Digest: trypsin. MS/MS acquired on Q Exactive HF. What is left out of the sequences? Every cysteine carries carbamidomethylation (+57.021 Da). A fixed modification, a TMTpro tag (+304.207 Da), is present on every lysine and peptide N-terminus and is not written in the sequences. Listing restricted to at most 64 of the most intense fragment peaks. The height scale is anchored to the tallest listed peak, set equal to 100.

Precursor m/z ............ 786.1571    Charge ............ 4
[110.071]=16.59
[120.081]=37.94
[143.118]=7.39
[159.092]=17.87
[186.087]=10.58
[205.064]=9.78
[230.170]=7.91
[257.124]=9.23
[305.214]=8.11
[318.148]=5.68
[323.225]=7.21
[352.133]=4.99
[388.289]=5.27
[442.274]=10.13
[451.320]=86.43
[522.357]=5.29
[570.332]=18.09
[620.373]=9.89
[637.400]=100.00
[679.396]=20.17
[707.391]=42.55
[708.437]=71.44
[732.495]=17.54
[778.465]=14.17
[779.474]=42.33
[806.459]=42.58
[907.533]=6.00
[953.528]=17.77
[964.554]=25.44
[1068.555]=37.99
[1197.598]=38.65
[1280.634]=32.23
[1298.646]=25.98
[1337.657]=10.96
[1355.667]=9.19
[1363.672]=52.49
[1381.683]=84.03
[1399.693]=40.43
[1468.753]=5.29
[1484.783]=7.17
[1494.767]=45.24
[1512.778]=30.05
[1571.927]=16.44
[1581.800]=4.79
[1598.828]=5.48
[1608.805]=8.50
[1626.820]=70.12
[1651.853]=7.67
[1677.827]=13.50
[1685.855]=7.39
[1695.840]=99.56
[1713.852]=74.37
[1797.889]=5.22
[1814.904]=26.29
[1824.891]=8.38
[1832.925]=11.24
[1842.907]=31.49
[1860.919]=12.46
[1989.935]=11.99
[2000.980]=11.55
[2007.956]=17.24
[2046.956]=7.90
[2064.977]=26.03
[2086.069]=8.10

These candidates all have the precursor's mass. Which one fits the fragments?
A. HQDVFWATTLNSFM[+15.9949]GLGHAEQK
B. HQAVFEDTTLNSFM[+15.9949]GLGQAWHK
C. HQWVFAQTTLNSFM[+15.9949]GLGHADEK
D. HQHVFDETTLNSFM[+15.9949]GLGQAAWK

It is D, HQHVFDETTLNSFM[+15.9949]GLGQAAWK. Looking at matched b and y ions, we get 3 for A, 6 for B, 3 for C and 21 for D.

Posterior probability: 0.99
Assigned peaks:
Imm-H: 110.07
Imm-F: 120.08
Imm-W: 159.09
int(GQ): 186.09
int(M[+15.9949]G): 205.06
int(GQA): 257.12
intact tag: 305.21
int(M[+15.9949]GL): 318.15
int(FM[+15.9949]G): 352.13
b1: 442.27
y1: 451.32
b2: 570.33
y2-NH3: 620.37
y2: 637.40
a3: 679.40
b3: 707.39
y3: 708.44
a4: 778.47
y4: 779.47
b4: 806.46
y5: 907.53
b5: 953.53
y6: 964.55
b6: 1068.56
b7: 1197.60
b8-H2O: 1280.63
b8: 1298.65
b9-H2O: 1381.68
b9: 1399.69
a10: 1484.78
b10-H2O: 1494.77
b10: 1512.78
a11: 1598.83
b11-H2O: 1608.81
b11: 1626.82
a12: 1685.86
b12-H2O: 1695.84
b12: 1713.85
a13: 1832.93
b13-H2O: 1842.91
b13: 1860.92
b14-H2O: 1989.94
b15-CH4SO: 2000.98
b14: 2007.96
b15-H2O: 2046.96
b15: 2064.98